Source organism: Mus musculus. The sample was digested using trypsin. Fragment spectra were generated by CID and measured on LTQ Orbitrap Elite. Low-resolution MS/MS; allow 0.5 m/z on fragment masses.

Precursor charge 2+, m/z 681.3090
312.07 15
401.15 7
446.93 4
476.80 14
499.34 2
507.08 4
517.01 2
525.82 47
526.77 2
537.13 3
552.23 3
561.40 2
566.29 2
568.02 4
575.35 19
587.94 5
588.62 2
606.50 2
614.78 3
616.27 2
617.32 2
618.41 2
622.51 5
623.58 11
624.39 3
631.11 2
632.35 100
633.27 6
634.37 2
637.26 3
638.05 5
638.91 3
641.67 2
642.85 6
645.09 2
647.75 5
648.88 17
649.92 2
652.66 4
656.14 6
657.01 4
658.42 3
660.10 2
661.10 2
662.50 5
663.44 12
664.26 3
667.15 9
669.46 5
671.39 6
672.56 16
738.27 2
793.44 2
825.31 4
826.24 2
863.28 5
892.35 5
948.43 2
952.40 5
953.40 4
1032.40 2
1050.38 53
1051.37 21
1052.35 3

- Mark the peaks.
  401.15 = y3 +PER | 568.02 = y4 +S(+79.97) | 825.31 = y7 +SGL | 1050.38 = y9 +PQ | 525.82 = y9^2 | 575.35 = y10^2 +V | 623.58 = y11^2 +P | 312.07 = b3 +DPV | 537.13 = b5 +PQ | 952.40 = y9-H3PO4 | 476.80 = y9-H3PO4^2 | 863.28 = b9-H3PO4 | 663.44 = b7-H2O or y5-H2O | 632.35 = precursor-H3PO4^2 | 672.56 = precursor-H2O^2 | 826.24 = y7 iso1

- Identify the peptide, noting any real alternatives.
  DPVPQSGLS(+79.97)PER
Match confidence: 0.99
Runners-up: none in contention

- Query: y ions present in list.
  y3, y4, y7, y9, y10 and y11.